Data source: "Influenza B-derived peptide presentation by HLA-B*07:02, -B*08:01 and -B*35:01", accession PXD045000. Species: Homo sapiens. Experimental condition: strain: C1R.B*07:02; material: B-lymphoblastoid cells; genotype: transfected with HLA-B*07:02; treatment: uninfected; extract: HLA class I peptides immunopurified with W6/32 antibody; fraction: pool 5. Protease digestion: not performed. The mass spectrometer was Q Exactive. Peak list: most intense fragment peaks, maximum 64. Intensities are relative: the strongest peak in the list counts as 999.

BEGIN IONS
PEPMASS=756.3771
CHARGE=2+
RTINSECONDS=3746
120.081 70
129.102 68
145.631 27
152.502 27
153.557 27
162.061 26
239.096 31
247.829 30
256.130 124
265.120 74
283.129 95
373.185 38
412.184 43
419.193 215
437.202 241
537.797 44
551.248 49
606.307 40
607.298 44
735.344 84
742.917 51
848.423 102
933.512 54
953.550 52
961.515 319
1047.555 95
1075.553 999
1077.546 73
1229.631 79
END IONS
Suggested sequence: DRTSFQLLNPGTY, probability 99%
Elemental formula: C67H102N18O22
Mass error: -1.3 ppm
Intensity explained: 83%
Bond coverage: 6 of 12
From protein: Interleukin-3 receptor subunit alpha (IL3RA, P26951)
Protein positions: 256-268
Taxon: Homo sapiens
Observed mass: 1510.740 Da
Stretches of unproven order: D1-T3, S4-Q6, P10-G11, T12-Y13
Identified fragments: 1075.55 (b9), 961.52 (b8), 437.20 (y4), 419.19 (y4-H2O), 256.13 (int. PGT), 848.42 (b7), 1047.56 (a9), 283.13 (y2), 735.34 (b6), 1229.63 (b11), 265.12 (y2-H2O), 120.08 (F immonium), 933.51 (a8), 551.25 (y5), 606.31 (b11-H2O++), 373.19 (b3)